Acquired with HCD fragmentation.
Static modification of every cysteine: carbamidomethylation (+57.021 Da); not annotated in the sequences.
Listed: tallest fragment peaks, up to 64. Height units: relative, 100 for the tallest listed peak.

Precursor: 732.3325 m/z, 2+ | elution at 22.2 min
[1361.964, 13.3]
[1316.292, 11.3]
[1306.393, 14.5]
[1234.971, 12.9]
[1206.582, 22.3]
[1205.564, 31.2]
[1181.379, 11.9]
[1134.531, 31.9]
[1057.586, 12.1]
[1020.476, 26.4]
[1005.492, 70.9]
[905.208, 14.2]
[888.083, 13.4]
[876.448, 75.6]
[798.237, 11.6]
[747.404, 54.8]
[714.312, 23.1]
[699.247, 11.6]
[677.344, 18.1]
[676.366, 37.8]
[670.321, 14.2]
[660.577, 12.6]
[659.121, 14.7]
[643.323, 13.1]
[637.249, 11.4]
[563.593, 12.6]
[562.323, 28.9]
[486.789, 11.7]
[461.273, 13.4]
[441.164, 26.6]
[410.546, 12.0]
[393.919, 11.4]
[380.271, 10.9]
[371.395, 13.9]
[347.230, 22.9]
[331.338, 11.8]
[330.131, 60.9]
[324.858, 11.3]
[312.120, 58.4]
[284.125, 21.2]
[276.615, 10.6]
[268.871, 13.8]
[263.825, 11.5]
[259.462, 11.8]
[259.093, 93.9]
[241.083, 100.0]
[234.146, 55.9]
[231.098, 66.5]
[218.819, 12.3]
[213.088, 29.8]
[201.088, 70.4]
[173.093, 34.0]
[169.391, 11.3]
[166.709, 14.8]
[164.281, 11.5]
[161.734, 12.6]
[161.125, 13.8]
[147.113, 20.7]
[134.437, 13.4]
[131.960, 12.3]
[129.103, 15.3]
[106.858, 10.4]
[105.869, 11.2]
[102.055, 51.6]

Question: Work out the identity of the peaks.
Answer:
- y1 +K, 147.11
- y2 +S, 234.15
- y3 +L, 347.23
- y4 +N, 461.27
- y5 +T, 562.32
- y6 +N, 676.37
- y7 +A, 747.40
- y8 +Q[Deamidated], 876.45
- y9 +E, 1005.49
- y10 +E, 1134.53
- y11 +A, 1205.56
- b2 +EE, 259.09
- b3 +A, 330.13
- y1-H2O, 129.10
- b2-H2O, 241.08
- b3-H2O, 312.12
- b4-H2O, 441.16
- b6-H2O, 699.25
- a1, 102.06
- a2, 231.10
- internal EA-CO, 173.09
- internal EA, 201.09

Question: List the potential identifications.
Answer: EEAEEQ[Deamidated]ANTNLSK
Confidence: 0.99
Other possibilities: none

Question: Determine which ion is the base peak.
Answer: At m/z 241.083 the ion is b2-H2O, which denotes the first 2 residues (EE), charge 1+ after loss of water.